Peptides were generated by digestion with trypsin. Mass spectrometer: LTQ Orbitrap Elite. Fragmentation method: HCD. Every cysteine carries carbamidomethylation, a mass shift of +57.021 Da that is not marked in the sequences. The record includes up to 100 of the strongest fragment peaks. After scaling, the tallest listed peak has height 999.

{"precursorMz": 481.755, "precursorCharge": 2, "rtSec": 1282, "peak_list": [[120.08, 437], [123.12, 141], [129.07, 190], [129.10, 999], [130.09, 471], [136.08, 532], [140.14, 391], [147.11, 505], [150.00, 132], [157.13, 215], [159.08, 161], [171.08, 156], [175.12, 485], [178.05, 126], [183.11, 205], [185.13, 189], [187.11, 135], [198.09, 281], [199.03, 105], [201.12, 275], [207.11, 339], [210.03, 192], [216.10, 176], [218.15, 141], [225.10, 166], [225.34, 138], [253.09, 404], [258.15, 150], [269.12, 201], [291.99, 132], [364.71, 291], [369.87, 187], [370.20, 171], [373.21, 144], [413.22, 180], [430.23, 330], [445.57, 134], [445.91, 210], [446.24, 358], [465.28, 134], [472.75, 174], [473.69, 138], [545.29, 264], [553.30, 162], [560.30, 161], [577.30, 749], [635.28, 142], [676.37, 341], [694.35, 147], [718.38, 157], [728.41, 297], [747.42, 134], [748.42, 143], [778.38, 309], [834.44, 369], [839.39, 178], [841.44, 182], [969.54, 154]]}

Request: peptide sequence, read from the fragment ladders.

The precursor sits at m/z 481.755 with charge 2+, so the neutral mass is 961.495 Da.

y-ion ladder, read starting at the C-terminus, from H2O plus a proton (19.018):
y1 147.11: +128.09 = K
y3 373.21: +226.10 = a gap (could be E + P, in either order)
y4 430.23: +57.02 = G
y5 577.30: +147.07 = F
y6 676.37: +99.07 = V
y7 747.42: +71.05 = A
y8 834.44: +87.02 = S
Taking the last y ion from MH+ leaves 128.06 = a gap (could be Q, or A + G, in either order)

In the b series, reading runs from the N-terminus and begins at a proton (1.007):
b 129.07: +128.06 = a gap (could be Q, or A + G, in either order)
b 216.10: +87.03 = S

The steps fix (128.06 Da)SAVFG(226.10 Da)K, where a mass stands for residues that they leave open.

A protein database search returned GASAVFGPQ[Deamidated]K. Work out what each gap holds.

The gap of 128.06 is GA, calculated 128.059.
The gap of 226.10 is PQ[Deamidated], calculated 226.095.
Calculated mass 961.487 Da; observed 961.495 Da.

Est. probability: 0.85
Peak assignments: 120.08 imm F, 129.07 b(2), 129.10 y(1)-H2O, 130.09 y(1)-NH3, 147.11 y(1), 198.09 b(3)-H2O, 216.10 b(3), 258.15 y(2)-H2O, 269.12 b(4)-H2O, 373.21 y(3), 430.23 y(4), 472.75 parent-H2O(2+), 577.30 y(5), 676.37 y(6), 747.42 y(7), 834.44 y(8)